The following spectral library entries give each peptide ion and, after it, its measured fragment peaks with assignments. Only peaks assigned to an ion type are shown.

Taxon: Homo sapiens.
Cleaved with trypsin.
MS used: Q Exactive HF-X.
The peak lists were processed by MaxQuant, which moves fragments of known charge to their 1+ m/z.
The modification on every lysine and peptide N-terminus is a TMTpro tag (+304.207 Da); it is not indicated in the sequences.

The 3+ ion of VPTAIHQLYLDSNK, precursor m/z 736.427
moz: 110.0717; int: 1000; id: imm. H
moz: 136.0758; int: 77; id: imm. Y
moz: 266.1249; int: 197; id: int HQ
moz: 270.1451; int: 41; id: int PTA
moz: 305.2144; int: 189; id: tag ion
moz: 376.2881; int: 143; id: a1
moz: 379.2090; int: 73; id: int IHQ
moz: 404.2831; int: 719; id: b1
moz: 451.3203; int: 212; id: y1
moz: 565.3636; int: 84; id: y2
moz: 584.3741; int: 37; id: b3-18
moz: 602.3832; int: 89; id: b3
moz: 645.4244; int: 55; id: a4
moz: 648.3461; int: 45; id: int PTAIHQ
moz: 652.3954; int: 264; id: y3
moz: 655.4102; int: 70; id: b4-18
moz: 673.4212; int: 500; id: b4
moz: 758.5103; int: 69; id: a5
moz: 767.4222; int: 221; id: y4
moz: 786.5054; int: 715; id: b5
moz: 880.5070; int: 163; id: y5
moz: 895.5698; int: 54; id: a6
moz: 923.5641; int: 402; id: b6
moz: 1023.6285; int: 69; id: a7
moz: 1043.5690; int: 190; id: y6
moz: 1051.6226; int: 582; id: b7
moz: 1156.6548; int: 121; id: y7
moz: 1164.7063; int: 174; id: b8
Chance of being right: 0.99

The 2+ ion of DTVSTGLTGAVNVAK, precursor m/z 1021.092
moz: 305.2144; int: 497; id: tag ion
moz: 420.2418; int: 514; id: b1
moz: 451.3203; int: 1000; id: y1
moz: 521.2898; int: 368; id: b2
moz: 522.3578; int: 795; id: y2
moz: 592.3637; int: 210; id: a3
moz: 620.3581; int: 514; id: b3
moz: 621.4261; int: 252; id: y3
moz: 707.3906; int: 274; id: b4
moz: 735.4692; int: 559; id: y4
moz: 808.4373; int: 201; id: b5
moz: 834.5369; int: 177; id: y5
moz: 865.4597; int: 373; id: b6
moz: 962.5987; int: 247; id: y7
moz: 978.5449; int: 463; id: b7
moz: 1063.6458; int: 356; id: y8
moz: 1079.5896; int: 215; id: b8
moz: 1136.6116; int: 137; id: b9
moz: 1207.6498; int: 412; id: b10
moz: 1306.7219; int: 332; id: b11
moz: 1420.7573; int: 265; id: b12
moz: 1421.8400; int: 178; id: y12
moz: 2041.1830; int: 831; id: precursor
Chance of being right: 0.99